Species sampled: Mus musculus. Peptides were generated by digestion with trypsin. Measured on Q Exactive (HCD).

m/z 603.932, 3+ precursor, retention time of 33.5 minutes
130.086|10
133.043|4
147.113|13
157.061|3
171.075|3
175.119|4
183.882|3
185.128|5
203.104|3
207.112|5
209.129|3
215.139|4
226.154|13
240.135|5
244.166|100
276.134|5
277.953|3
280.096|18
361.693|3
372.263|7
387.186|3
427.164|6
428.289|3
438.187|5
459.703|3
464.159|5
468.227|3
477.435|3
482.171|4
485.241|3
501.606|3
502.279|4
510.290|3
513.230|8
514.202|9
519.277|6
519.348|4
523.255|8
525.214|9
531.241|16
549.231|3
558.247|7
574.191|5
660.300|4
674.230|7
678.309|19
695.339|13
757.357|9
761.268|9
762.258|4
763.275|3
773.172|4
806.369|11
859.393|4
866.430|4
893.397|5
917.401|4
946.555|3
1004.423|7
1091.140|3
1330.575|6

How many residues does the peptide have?
15 residues long.

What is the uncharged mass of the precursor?
Subtract 1.00728 from the m/z and multiply the result by 3: 1808.774 Da.

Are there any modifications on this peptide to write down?
Yes. To be listed: carbamidomethylation on C9 and trioxidation on C12.

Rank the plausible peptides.
KEEGSFQSC[Carbamidomethyl]SFC[Trioxidation]KPK
Confidence: good, 85%
Lower-ranked matches: another sequence or form [speculative, 15%]

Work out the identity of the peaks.
130.086 y1-NH3
133.043 immonium C(cam)
147.113 y1
226.154 y2-H2O
240.135 b2-H2O
244.166 y2
276.134 internal FQ
280.096 internal C[Trioxidation]K
372.263 y3
387.186 b3
427.164 internal FC[Trioxidation]K
482.171 internal SC[Carbamidomethyl]SF
513.230 b5-H2O
523.255 y4
531.241 b5
660.300 b6-H2O
678.309 b6
757.357 y6
806.369 b7
893.397 b8
1004.423 y8

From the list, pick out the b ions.
b3, b5, b6, b7 and b8.

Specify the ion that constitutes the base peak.
The ion y2 gives the peak at m/z 244.166; it corresponds to the last 2 residues (PK), charge 1+.

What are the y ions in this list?
y1, y2, y3, y4, y6 and y8.